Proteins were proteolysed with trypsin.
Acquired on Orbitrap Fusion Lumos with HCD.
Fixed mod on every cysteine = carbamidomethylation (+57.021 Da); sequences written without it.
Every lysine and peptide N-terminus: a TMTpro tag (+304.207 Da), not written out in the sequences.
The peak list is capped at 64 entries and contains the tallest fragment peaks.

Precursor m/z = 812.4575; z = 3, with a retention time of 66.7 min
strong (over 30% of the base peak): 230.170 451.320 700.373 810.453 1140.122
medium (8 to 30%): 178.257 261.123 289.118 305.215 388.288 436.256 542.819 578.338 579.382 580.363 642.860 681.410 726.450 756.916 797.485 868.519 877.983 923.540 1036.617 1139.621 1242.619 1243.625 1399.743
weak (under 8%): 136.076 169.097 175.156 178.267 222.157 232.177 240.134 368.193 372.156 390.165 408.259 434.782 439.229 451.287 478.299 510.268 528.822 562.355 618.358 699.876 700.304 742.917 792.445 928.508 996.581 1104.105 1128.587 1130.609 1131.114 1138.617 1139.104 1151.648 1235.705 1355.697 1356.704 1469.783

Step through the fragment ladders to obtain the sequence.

Converting the precursor at m/z 812.4575 (3+) to neutral mass gives 2434.351 Da.

Reading the y ions from the C-terminus, with water plus a proton (19.018) as the start:
y1 451.320: +432.302 = K(+304.21)
y2 580.363: +129.043 = E
y3 681.410: +101.047 = T
y4 810.453: +129.043 = E
y5 923.540: +113.087 = L/I
y6 1036.617: +113.077 = L/I
y7 1151.648: +115.031 = D
Remainder from the last y ion to MH+: 1283.71 = a gap of unknown composition

b series, N-terminal end first, starting from the mass of a proton (1.007):
b1 436.256: +435.249 = M with the terminal +304.21
b ion 1399.743: +963.487 = a gap of unknown composition

The complement of y 1151.648 lies 848.46 from b 436.256: a gap of unknown composition

What the steps support is M[gap 848.46]DLLETEK; they leave the rest open. L is written for L/I.

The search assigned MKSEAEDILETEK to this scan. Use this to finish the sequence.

K(tmtpro)SEAE accounts for the 848.46 gap (calc. 848.456).
Peptide mass: 2434.345 Da (calculated).

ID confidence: 0.99
Fragment ions:
y(1) 451.32
y(2) 580.36
y(3) 681.41
y(4) 810.45
y(5) 923.54
y(6) 1036.62
y(7) 1151.65
b(1) 436.26
b(2)^2+ 434.78
b(3)^2+ 478.30
b(4)^2+ 542.82
b(5)^2+ 578.34
b(6)^2+ 642.86
b(7) 1399.74
b(7)^2+ 700.37
b(8)^2+ 756.92
b(10)^2+ 877.98
b(11)^2+ 928.51
y(2)-H2O 562.36
y(4)-H2O 792.45
a(1) 408.26
tag ion 305.22